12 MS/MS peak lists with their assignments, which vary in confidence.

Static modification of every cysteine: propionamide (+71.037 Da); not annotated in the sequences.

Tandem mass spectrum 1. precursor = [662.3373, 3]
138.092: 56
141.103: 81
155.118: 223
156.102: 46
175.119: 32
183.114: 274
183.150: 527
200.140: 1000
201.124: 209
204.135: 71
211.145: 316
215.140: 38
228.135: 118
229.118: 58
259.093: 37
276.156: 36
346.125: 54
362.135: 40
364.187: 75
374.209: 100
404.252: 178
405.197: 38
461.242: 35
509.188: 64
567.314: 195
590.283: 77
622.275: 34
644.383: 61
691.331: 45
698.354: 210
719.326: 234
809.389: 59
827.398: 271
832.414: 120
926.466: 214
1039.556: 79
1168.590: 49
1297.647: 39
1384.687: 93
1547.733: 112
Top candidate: NLPIYSEEIVEMYK(+72.02)GK
Estimated confidence: moderate, 75%
Ion assignments: a2 = 200.140, int. LP-CO = 183.150, int. LP = 211.145, y6 = 827.398, int. PIYSEE = 719.326, y7 = 926.466, y5 = 698.354, int. VE-CO = 201.124, y4 = 567.314, y3 = 404.252, b2 = 228.135, y12 = 1547.733, int. PIY = 374.209, y8 = 1039.556, int. PIYSE = 590.283, int. YK(+72.02) = 364.187, y2 = 204.135, int. YSEE = 509.188, y6-H2O = 809.389, int. VE = 229.118, int. SEE = 346.125, y9 = 1168.590, y10 = 1297.647, y6-H2O(2+) = 405.197, int. EE = 259.093, int. PIYS = 461.242

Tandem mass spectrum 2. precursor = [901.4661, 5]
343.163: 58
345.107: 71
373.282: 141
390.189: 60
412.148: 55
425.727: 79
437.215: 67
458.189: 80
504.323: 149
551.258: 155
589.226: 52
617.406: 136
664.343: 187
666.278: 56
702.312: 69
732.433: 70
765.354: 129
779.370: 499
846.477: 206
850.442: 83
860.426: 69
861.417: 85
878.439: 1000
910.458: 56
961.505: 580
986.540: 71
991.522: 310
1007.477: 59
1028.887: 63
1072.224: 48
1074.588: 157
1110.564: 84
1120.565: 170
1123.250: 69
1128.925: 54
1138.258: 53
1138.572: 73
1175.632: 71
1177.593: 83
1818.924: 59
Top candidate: LGEHNIDVLEGNEQFINAAK(+27.99)IITHPNFNGNTLDNDIMLIK
Estimated confidence: very weak, 15%
Other candidates: LGEHNIDVLEGNEQFINAAKIIT(+27.99)HPNFNGNTLDNDIMLIK (very weak, 15%)
Positional isomers that this scan does not fully resolve.
Ion assignments (first sequence): b8 = 878.439, y8 = 961.505, b7 = 779.370, b9 = 991.522, y7 = 846.477, b6 = 664.343, b10 = 1120.565, y9 = 1074.588, b5 = 551.258, y4 = 504.323, y3 = 373.282, y5 = 617.406, a8 = 850.442, b11 = 1177.593, int. LDND = 458.189, int. DND = 345.107, y10 = 1175.632, y6 = 732.433, b8-H2O = 860.426, b4 = 437.215, b7(2+) = 390.189, y16 = 1818.924, int. NID = 343.163

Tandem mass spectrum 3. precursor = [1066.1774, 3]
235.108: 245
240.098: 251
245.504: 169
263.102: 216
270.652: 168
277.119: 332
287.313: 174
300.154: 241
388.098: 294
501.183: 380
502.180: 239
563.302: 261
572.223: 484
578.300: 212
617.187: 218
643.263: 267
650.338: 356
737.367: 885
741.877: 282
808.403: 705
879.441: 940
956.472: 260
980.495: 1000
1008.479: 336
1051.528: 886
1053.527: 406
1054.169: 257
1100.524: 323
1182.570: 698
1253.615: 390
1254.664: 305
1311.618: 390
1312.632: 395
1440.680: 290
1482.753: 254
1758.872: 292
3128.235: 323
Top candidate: DIKEKLCYVALDFEQ(+0.98)EM(+15.99)ATAASSSSLEK at M+2
Estimated confidence: weak, 60%
Other candidates: DIKEKLCYVALDFEQEM(+15.99)ATAASSSSLEK at M+3 (very weak, 30%)
Either deamidation, or the instrument picked a heavier isotope.
Ion assignments (first sequence): y10 = 980.495, y9 = 879.441, y11 = 1051.528, y7 = 737.367, y8 = 808.403, y6 = 650.338, y5 = 563.302, int. ALD = 300.154

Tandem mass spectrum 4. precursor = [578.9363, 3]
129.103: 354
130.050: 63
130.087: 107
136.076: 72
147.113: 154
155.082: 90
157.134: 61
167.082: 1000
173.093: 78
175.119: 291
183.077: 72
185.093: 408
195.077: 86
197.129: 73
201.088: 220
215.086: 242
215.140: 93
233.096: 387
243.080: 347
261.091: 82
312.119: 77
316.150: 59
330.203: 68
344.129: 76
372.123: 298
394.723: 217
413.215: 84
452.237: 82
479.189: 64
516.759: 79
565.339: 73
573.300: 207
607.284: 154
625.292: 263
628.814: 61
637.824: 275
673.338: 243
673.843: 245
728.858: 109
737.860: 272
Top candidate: EMEAELEDERK(+72.02)QR
Estimated confidence: moderate, 70%
Ion assignments: a2 = 233.096, b2-H2O = 243.080, b3-H2O = 372.123, y1 = 175.119, y9(2+) = 637.824, y11(2+) = 737.860, y10(2+) 13C = 673.843, y10(2+) = 673.338, int. EA = 201.088, y5(2+) = 394.723, y8(2+) = 573.300, y11-H2O(2+) = 728.858, b2 = 261.091, y6(2+) = 452.237, y7(2+) = 516.759, int. EA-CO = 173.093, int. EA-H2O = 183.077, y4(2+) = 330.203, y9-H2O(2+) = 628.814

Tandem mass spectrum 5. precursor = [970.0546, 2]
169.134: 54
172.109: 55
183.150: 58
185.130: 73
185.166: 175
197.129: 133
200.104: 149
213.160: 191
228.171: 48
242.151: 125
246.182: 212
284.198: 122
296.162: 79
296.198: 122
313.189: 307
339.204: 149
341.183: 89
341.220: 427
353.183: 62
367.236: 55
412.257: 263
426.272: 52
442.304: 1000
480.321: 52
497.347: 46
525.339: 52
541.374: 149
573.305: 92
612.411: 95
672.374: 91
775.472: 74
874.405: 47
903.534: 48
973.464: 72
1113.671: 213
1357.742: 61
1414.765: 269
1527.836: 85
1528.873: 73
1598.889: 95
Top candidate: VLQALGS(+27.99)EPIQYAVPVVK
Estimated confidence: strong, 90%
Backbone bonds with an ion: 12 of 17 | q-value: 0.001
Ion assignments: y4 = 442.304, b3 = 341.220, int. LQA = 313.189, y13 = 1414.765, b4 = 412.257, y10 = 1113.671, y2 = 246.182, b2 = 213.160, a2 = 185.166, y5 = 541.374, int. QA = 200.104, int. PIQ = 339.204, int. VP = 197.129, int. LQ = 242.151, int. VPV = 296.198, y15 = 1598.889, y6 = 612.411, int. PIQYA = 573.305, int. PIQYAV = 672.374, y14 = 1527.836, y7 = 775.472, int. AL = 185.130, y12 = 1357.742, int. QA-CO = 172.109, int. AVPV = 367.236, int. VP-CO = 169.134, int. LQAL = 426.272, b5 = 525.339, y2-H2O = 228.171, y8 = 903.534, a5 = 497.347

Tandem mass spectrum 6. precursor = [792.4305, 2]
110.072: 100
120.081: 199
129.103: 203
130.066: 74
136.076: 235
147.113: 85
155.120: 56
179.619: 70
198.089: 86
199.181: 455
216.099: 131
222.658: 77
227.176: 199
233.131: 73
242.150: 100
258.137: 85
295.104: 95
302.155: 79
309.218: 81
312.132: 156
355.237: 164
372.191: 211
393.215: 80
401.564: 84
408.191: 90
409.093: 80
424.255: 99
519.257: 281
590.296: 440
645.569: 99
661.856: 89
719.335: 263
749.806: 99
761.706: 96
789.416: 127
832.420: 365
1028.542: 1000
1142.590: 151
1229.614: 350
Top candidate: LLQSNPVLEAFGN(-17.03)AK
Estimated confidence: moderate, 70%
Ion assignments: y10 = 1028.542, a2 = 199.181, y6 = 590.296, y8 = 832.420, y12 = 1229.614, y5 = 519.257, y7 = 719.335, y4 = 372.191, y1-H2O = 129.103, b2 = 227.176, Imm-F = 120.081, b3 = 355.237, y11 = 1142.590, int. QS = 216.099, int. LQ = 242.150, b4-H2O = 424.255, int. QS-H2O = 198.089, y1 = 147.113

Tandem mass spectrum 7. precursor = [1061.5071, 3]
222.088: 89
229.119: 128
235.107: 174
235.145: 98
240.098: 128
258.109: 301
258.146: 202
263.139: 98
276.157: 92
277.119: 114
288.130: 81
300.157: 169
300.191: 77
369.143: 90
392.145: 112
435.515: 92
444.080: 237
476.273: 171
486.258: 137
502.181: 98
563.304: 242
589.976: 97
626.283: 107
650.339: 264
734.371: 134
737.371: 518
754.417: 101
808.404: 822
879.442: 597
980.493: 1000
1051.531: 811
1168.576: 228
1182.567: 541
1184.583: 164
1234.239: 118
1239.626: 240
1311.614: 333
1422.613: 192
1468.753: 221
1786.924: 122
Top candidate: DIKEKLCYVALDFEN(+0.98)EM(+15.99)ATAASSSSLEK at M+2
Estimated confidence: moderate, 80%
Other candidates: DIKEKLCYVALDFENEM(+15.99)ATAASSSSLEK at M+3 (very weak, 10%)
Either deamidation, or the instrument picked a heavier isotope.
Ion assignments (first sequence): y10 = 980.493, y8 = 808.404, y11 = 1051.531, y9 = 879.442, y7 = 737.371, y6 = 650.339, y5 = 563.304, y2-H2O = 258.146, y4 = 476.273, int. ALD = 300.157, b4 = 486.258, b2 = 229.119, int. FE = 277.119, int. DFE = 392.145, int. YV-CO = 235.145, int. YV = 263.139, y2 = 276.157

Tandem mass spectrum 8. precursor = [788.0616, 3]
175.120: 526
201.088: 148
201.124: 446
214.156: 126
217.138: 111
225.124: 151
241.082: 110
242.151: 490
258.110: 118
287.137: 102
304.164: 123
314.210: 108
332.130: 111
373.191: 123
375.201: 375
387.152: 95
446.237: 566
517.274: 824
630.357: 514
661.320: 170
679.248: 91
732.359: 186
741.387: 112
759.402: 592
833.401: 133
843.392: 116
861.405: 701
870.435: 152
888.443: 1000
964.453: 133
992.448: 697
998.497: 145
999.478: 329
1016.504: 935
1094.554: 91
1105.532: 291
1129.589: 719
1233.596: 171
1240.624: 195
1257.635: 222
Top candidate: LK(+72.02)SMEAEMIQLQEELAAAER
Estimated confidence: moderate, 70%
Ion assignments: y8 = 888.443, y9 = 1016.504, y5 = 517.274, y10 = 1129.589, b7 = 861.405, b8 = 992.448, y7 = 759.402, y4 = 446.237, y1 = 175.120, y6 = 630.357, int. IQ = 242.151, b3(2+) = 201.124, y3 = 375.201, y9-NH3 = 999.478, b9 = 1105.532, y11 = 1257.635, y11-NH3 = 1240.624, b6 = 732.359, b10 = 1233.596, b5 = 661.320, y8-H2O = 870.435, int. EA = 201.088, y9-H2O = 998.497, a8 = 964.453, int. IQ-CO = 214.156, int. MIQ = 373.191, y2 = 304.164, int. QE = 258.110, b7-H2O = 843.392, y7-H2O = 741.387, int. MEA = 332.130, b2 = 314.210, y2-NH3 = 287.137, int. QEE = 387.152

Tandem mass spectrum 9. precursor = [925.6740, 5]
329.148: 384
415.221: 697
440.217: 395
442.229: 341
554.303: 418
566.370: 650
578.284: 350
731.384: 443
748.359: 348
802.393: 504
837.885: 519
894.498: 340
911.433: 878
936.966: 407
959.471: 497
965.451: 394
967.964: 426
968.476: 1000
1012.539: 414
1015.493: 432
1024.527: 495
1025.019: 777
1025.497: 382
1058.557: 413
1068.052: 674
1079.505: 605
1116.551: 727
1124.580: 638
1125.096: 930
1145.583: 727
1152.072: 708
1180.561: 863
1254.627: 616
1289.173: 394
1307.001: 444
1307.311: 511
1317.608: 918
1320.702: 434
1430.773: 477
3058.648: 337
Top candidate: SIVDYKPNLDLLEQQHQ(+0.98)LIQEALIFDNKHTNYTM(+15.99)EHIR
Estimated confidence: very weak, 20%
Other candidates: SIVDYKPNLDLLEQ(+0.98)QHQLIQEALIFDNKHTNYTM(+15.99)EHIR (very weak, 20%); SIVDYKPNLDLLEQQ(+0.98)HQLIQEALIFDNKHTNYTM(+15.99)EHIR (very weak, 20%); SIVDYKPNLDLLEQQHQLIQEALIFDNKHTNYTM(+15.99)EHIR at M+1 (very weak, 15%)
Ion assignments (first sequence): b19(2+) = 1125.096, y10 = 1317.608, y14(2+) = 911.433, y9 = 1180.561, y9-CH4SO = 1116.551, b10 = 1145.583, b4 = 415.221, y8 = 1079.505, y13(2+) = 837.885, y6 = 802.393, y15-NH3(2+) = 959.471, y16(2+) = 1024.527, y32(3+) = 1307.001, y16-H2O(2+) = 1015.493, y15(2+) = 967.964, y4 = 554.303, b9-H2O = 1012.539, int. PNLD = 440.217, y7 = 965.451, b22(2+) = 1289.173, int. QEA = 329.148, b5 = 578.284, int. IQEA = 442.229

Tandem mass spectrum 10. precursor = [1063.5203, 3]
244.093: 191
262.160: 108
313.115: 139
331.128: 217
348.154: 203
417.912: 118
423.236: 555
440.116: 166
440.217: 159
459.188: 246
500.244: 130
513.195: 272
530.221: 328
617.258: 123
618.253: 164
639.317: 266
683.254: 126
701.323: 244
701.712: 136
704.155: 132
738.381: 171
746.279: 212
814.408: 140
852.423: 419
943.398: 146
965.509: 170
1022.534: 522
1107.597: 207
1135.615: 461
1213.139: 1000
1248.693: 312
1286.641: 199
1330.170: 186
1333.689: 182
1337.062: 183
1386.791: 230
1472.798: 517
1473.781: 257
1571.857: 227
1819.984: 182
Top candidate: NTDQASM(+15.99)PDNTAAQK(+27.99)VSHLLGINVTDFTR
Estimated confidence: moderate, 80%
Other candidates: NTDQASM(+15.99)PDNT(+27.99)AAQKVSHLLGINVTDFTR (very weak, 10%)
Positional isomers that this scan does not fully resolve.
Ion assignments (first sequence): y22(2+) = 1213.139, y3 = 423.236, y9 = 1022.534, y13 = 1472.798, y10 = 1135.615, y7 = 852.423, b5 = 530.221, y11 = 1248.693, b5-NH3 = 513.195, y5 = 639.317, b4 = 459.188, y14 = 1571.857, b3 = 331.128, b7-H2O = 746.279, y23(2+) = 1286.641, int. DQ = 244.093, y24(2+) = 1330.170, y6 = 738.381, y8 = 965.509, b3-H2O = 313.115, b6 = 617.258

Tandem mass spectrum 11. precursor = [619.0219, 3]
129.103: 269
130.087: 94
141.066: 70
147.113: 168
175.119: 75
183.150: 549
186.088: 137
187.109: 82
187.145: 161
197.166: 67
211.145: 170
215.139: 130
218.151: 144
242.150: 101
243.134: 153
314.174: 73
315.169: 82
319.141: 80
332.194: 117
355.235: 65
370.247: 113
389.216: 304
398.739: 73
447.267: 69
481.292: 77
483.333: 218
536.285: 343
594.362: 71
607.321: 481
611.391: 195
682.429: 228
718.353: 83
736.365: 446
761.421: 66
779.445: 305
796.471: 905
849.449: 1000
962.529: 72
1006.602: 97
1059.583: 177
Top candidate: KQLLQANPILEAFGNAK
Estimated confidence: very strong, 99%
Backbone bonds with an ion: 14 of 16 | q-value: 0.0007 | Peptide ends: one end was not made by the enzyme
Ion assignments: y8 = 849.449, b7 = 796.471, int. PI-CO = 183.150, y6 = 607.321, y7 = 736.365, y5 = 536.285, b7-NH3 = 779.445, y4 = 389.216, y1-H2O = 129.103, b6 = 682.429, b4 = 483.333, b5 = 611.391, y10 = 1059.583, int. PI = 211.145, y1 = 147.113, int. LE = 243.134, y2 = 218.151, int. AN = 186.088, int. LE-CO = 215.139, y3 = 332.194, b3 = 370.247, int. QL = 242.150, b9 = 1006.602, y1-NH3 = 130.087, y7-H2O = 718.353, y3-NH3 = 315.169, int. FGN = 319.141, b7(2+) = 398.739, int. LEA = 314.174, y9 = 962.529, b5-NH3 = 594.362, b8(2+) = 447.267, int. QLL = 355.235

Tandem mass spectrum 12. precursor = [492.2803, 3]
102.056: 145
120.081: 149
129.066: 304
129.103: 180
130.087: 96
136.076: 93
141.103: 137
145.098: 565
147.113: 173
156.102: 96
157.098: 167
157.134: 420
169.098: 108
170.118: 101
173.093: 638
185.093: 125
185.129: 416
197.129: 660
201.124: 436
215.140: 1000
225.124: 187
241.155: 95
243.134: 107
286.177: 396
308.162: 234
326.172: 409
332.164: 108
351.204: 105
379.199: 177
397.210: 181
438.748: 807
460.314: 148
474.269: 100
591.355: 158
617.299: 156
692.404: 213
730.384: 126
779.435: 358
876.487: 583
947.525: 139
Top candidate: EITALAPSTMK(+72.02)IK
Estimated confidence: moderate, 75%
Ion assignments: a2 = 215.140, y7(2+) = 438.748, int. TA = 173.093, y7 = 876.487, int. TA-CO = 145.098, int. AL-CO = 157.134, int. AL = 185.129, b3-H2O = 326.172, int. ITA = 286.177, y6 = 779.435, y5 = 692.404, b2-H2O = 225.124, b4-H2O = 397.210, y1-H2O = 129.103, y1 = 147.113, int. PS-CO = 157.098, y4 = 591.355, int. PSTMK(+72.02) = 617.299, y3 = 460.314, a1 = 102.056, y8 = 947.525, int. AP-CO = 141.103, int. PSTMK(+72.02)I = 730.384, int. PS = 185.093, int. MK(+72.02) = 332.164, int. AP = 169.098, b2 = 243.134, y8(2+) = 474.269, y1-NH3 = 130.087

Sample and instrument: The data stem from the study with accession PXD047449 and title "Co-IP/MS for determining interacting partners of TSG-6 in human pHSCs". The sample under study is from Homo sapiens. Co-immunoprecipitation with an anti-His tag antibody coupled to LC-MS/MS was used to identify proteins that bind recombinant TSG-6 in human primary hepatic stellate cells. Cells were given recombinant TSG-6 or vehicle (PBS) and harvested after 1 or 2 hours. Conditions of this sample: material: primary hepatic stellate cells; treatment: vehicle (PBS); time: 1 h; extract: anti-His tag co-immunoprecipitation. Proteolysis was carried out with trypsin. Spectra were acquired by HCD fragmentation; the instrument was Orbitrap Fusion.